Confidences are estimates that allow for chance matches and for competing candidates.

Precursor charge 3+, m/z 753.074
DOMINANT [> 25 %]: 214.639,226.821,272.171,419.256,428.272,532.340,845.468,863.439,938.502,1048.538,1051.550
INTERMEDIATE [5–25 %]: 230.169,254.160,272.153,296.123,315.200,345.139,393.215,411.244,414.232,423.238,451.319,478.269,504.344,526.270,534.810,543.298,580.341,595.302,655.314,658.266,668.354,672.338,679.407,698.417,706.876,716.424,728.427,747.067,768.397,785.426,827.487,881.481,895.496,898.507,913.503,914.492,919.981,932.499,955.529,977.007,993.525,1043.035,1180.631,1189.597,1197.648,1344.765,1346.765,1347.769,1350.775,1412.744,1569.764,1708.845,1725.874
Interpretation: (tmtpro)-NLPSESQELGLLEDRPR (99%)
Mods: a TMTpro tag on the N-terminus | Formula: C90[13C]7H162N26[15N]2O33 | Calculated mass: 2256.2035 Da | Bond coverage: 14 of 16 | Protein's organism: Bdellovibrio bacteriovorus
What each peak is: 214.64 y3 2+ | 254.16 y2-H2O | 272.15 y4 2+ | 272.17 y2 | 345.14 ESQ internal | 393.22 y6 2+ | 411.24 y3-NH3 | 419.26 b1 | 428.27 y3 | 478.27 y8 2+ | 504.34 a2 | 526.27 y4-NH3 | 532.34 b2 | 534.81 y9 2+ | 543.30 y4 | 655.31 y5-NH3 | 658.27 PSESQE internal | 672.34 y5 | 698.42 b4-H2O | 706.88 y12 2+ | 716.42 b4 | 747.07 prec-H2O 3+ | 768.40 y6-NH3 | 785.43 y6 | 845.47 b5 | 863.44 y15 2+ | 881.48 y7-NH3 | 898.51 y7 | 914.49 b6-H2O | 919.98 y16 2+ | 932.50 b6 | 938.50 y8-NH3 | 955.53 y8 | 993.53 b15 2+ | 1180.63 y10-NH3 | 1189.60 b8 | 1197.65 y10 | 1412.74 y12 | 1708.85 y15-NH3 | 1725.87 y15

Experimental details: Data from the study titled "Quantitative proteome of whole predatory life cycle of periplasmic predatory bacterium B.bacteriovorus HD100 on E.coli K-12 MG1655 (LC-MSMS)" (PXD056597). Source species: Bdellovibrio bacteriovorus HD100. Conditions of this sample: strain: HD100 and K-12 MG1655; material: cell pellet; genotype: wild type; medium: Ca/HEPES buffer. Protein cleavage by trypsin. The instrument was Orbitrap Fusion Lumos.